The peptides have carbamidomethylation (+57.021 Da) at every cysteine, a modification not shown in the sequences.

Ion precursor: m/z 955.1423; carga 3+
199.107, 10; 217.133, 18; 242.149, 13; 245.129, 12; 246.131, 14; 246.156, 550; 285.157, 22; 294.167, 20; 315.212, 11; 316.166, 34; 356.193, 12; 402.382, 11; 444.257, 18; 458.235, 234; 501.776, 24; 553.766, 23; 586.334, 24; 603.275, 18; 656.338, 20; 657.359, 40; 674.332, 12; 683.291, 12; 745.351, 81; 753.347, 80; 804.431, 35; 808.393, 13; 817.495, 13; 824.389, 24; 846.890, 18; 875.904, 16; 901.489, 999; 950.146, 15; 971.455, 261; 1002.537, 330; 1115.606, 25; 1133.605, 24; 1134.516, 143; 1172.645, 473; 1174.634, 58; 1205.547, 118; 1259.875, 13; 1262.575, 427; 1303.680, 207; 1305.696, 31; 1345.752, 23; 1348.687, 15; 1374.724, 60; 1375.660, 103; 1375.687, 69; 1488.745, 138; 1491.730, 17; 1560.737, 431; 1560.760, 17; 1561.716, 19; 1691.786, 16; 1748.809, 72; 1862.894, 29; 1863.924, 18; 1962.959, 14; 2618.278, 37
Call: HRICADAFYAGLNAMGLTPFAKPDAR
Match confidence: very strong, 99%
Precursor mass error: -0.2 ppm | Intensity explained: 91% | Cleavages seen: 19 of 25 | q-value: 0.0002 | Source protein: Uncharacterized aminotransferase OR putativesoluble hydrogenase, small subunit (NVIE_011960, A0A060HFQ8)
Peak identities:
m/z 199.107: int. TP
m/z 217.133: int. PF-CO
m/z 242.149: int. AGL
m/z 245.129: int. PF
m/z 246.156: y2
m/z 285.157: y5-NH3^2+
m/z 294.167: b2
m/z 316.166: int. PFA
m/z 356.193: int. AGLN
m/z 444.257: int. PFAK
m/z 458.235: y4
m/z 501.776: y9^2+
m/z 586.334: y5
m/z 603.275: b10^2+
m/z 656.338: int. PFAKPD
m/z 657.359: y6
m/z 745.351: b13^2+
m/z 753.347: b6
m/z 804.431: y7
m/z 824.389: b7
m/z 901.489: y8
m/z 971.455: b8
m/z 1002.537: y9
m/z 1115.606: y10
m/z 1134.516: b9
m/z 1172.645: y11
m/z 1205.547: b10
m/z 1262.575: b11
m/z 1303.680: y12
m/z 1374.724: y13
m/z 1375.660: b12
m/z 1488.745: y14
m/z 1560.737: b14
m/z 1691.786: b15
m/z 1748.809: b16
m/z 1962.959: b18
m/z 2618.278: b24

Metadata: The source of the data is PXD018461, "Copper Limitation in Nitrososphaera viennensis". The specimen is from Nitrososphaera viennensis EN76. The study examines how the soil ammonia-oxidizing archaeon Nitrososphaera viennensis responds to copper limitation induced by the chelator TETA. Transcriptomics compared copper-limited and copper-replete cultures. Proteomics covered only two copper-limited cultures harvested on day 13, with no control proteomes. The sample: strain: EN76; material: cells; treatment: copper limitation (TETA chelator); time: 13 days; extract: TRIzol protein extract. The peptides result from digestion with trypsin. Tandem mass spectra were obtained on Q Exactive Plus. Multiply charged fragments may be listed at their singly charged m/z, since the data were charge-deconvoluted.